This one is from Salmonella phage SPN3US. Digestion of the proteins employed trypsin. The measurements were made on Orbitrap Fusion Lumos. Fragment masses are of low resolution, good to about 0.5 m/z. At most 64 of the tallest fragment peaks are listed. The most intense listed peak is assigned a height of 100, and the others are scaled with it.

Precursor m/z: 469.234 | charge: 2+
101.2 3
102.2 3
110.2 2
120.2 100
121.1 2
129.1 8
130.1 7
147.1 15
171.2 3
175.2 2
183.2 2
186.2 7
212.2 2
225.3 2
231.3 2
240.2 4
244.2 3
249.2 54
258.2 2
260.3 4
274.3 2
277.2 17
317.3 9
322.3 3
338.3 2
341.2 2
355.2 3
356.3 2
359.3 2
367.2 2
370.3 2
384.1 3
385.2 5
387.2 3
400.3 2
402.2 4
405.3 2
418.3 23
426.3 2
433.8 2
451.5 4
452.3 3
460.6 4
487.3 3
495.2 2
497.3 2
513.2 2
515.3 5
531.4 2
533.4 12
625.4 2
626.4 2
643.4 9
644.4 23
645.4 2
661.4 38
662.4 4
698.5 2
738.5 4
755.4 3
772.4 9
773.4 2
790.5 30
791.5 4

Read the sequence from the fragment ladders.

For precursor m/z 469.234 and charge 2+: neutral mass 936.453 Da.

y series | from C-terminus | start H2O + H+ (19.018):
y1 147.1: +128.1 = K/Q
y2 260.3: +113.2 = L/I
y3 317.3: +57.0 = G
y4 418.3: +101.0 = T
y5 533.4: +115.1 = D
y6 661.4: +128.0 = K/Q
y7 790.5: +129.1 = E
From the final y ion to the full peptide (MH+): 147.0 = F

b ions in order from the N-terminus, measured from a proton (1.007):
b2 277.2: +276.2 = a gap consistent with E + F, or E + M(+15.99), or L/I + Y
b3 405.3: +128.1 = K/Q

The peptide comes out as FEQDTGIK, calculated mass 936.455 Da. These steps cannot tell L from I or K from Q.

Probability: 0.99
Peak labels: 249.2 (a2) | 661.4 (y6) | 790.5 (y7) | 418.3 (y4) | 644.4 (y6-NH3) | 277.2 (b2) | 147.1 (y1) | 533.4 (y5) | 643.4 (y6-H2O) | 772.4 (y7-H2O) | 317.3 (y3) | 515.3 (y5-H2O) | 260.3 (y2) | 662.4 (y6 13C) | 387.2 (b3-H2O) | 405.3 (b3) | 400.3 (y4-H2O) | 645.4 (y6-NH3 13C)